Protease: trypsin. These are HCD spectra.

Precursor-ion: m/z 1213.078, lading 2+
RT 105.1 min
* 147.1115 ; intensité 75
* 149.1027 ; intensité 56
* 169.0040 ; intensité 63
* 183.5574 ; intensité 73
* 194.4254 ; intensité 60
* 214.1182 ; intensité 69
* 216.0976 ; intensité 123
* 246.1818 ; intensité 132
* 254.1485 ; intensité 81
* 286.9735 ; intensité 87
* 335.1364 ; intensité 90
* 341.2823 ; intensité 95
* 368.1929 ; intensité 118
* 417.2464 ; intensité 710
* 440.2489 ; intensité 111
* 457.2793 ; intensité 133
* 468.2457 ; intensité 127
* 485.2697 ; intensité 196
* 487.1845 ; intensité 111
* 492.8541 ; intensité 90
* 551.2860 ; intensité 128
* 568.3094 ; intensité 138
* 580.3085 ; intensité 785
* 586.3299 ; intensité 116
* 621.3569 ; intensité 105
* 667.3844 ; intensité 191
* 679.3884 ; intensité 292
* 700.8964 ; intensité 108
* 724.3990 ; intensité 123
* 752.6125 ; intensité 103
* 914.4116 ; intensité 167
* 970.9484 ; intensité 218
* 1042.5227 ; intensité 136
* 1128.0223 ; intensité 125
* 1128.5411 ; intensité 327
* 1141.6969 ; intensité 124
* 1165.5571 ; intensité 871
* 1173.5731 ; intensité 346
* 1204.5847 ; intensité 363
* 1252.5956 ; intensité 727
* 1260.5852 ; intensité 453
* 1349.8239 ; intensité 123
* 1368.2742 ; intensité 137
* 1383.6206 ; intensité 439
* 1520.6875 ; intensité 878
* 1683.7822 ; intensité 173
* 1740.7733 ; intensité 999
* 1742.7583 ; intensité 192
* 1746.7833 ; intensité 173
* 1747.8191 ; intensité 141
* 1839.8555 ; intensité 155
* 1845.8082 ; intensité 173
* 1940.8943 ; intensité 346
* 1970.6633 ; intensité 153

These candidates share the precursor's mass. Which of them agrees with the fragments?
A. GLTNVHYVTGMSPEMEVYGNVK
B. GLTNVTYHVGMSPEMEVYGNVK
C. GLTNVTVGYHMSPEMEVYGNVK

The answer is C, GLTNVTVGYHMSPEMEVYGNVK. Ion types: b and y; matched: 16 for A, 18 for B and 21 for C.

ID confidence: 99%
Peak identities: {"147.1115": "y1", "214.1182": "internal-NV", "216.0976": "internal-TN", "246.1818": "y2", "254.1485": "b3-H2O", "335.1364": "internal-YGN", "368.1929": "b4-H2O", "417.2464": "y4", "457.2793": "a5", "468.2457": "b5-NH3", "485.2697": "b5", "487.1845": "internal-PEME", "568.3094": "b6-H2O", "580.3085": "y5", "586.3299": "b6", "667.3844": "b7-H2O", "679.3884": "y6", "724.3990": "b8-H2O", "914.4116": "b17-H2O(2+)", "970.9484": "y17(2+)", "1042.5227": "b10", "1128.0223": "y20(2+)", "1165.5571": "y10", "1173.5731": "b11", "1204.5847": "precursor-NH3(2+)", "1252.5956": "y11", "1260.5852": "b12", "1383.6206": "y12", "1520.6875": "y13", "1683.7822": "y14", "1740.7733": "y15", "1746.7833": "b16", "1839.8555": "y16", "1940.8943": "y17"}